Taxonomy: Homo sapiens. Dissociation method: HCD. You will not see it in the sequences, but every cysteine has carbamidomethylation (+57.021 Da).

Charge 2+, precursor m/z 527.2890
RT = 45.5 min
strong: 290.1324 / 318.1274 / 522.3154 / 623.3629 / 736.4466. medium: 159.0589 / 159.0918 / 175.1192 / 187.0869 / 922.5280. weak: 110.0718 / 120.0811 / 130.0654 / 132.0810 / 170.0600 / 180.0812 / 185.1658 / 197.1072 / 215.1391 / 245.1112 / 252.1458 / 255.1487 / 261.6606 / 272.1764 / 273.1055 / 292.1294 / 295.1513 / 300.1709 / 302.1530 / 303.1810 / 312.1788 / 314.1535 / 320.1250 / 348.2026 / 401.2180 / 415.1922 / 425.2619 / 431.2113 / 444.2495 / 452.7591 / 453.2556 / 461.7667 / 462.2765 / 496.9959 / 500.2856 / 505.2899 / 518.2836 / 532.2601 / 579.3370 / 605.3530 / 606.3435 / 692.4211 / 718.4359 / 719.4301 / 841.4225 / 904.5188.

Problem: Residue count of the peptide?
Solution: 8 residues in total.

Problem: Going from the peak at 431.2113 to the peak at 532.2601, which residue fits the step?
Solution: Between the peaks lies a gap of 101.0488, matching threonine (T), for which the residue mass is 101.0477.

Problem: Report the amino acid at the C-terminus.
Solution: R (arginine).

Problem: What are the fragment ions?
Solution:
ion	m/z
immonium H	110.0718
immonium W	159.0918
y1	175.1192
int LT	215.1391
y4²⁺	261.6606
int WL-CO	272.1764
a2	290.1324
y2-NH3	295.1513
int WL	300.1709
y5-H2O²⁺	303.1810
y2	312.1788
b2	318.1274
int PLH	348.2026
int WLT	401.2180
y3	425.2619
b3	431.2113
y7-H2O²⁺	452.7591
y7-NH3²⁺	453.2556
y7²⁺	461.7667
y4-NH3	505.2899
precursor-H2O²⁺	518.2836
y4	522.3154
b4	532.2601
y5-H2O	605.3530
y5	623.3629
y6-H2O	718.4359
y6	736.4466
y7-H2O	904.5188
y7	922.5280

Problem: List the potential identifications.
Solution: MWLTPLHR (confidence 0.99)

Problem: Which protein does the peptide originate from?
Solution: Serine/threonine-protein phosphatase 6 regulatory ankyrin repeat subunit B (ANKRD44, Q8N8A2), residues 73 to 80.

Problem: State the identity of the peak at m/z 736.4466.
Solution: The ion y6 gives the peak at m/z 736.4466; it corresponds to the last 6 residues (LTPLHR), charge 1+.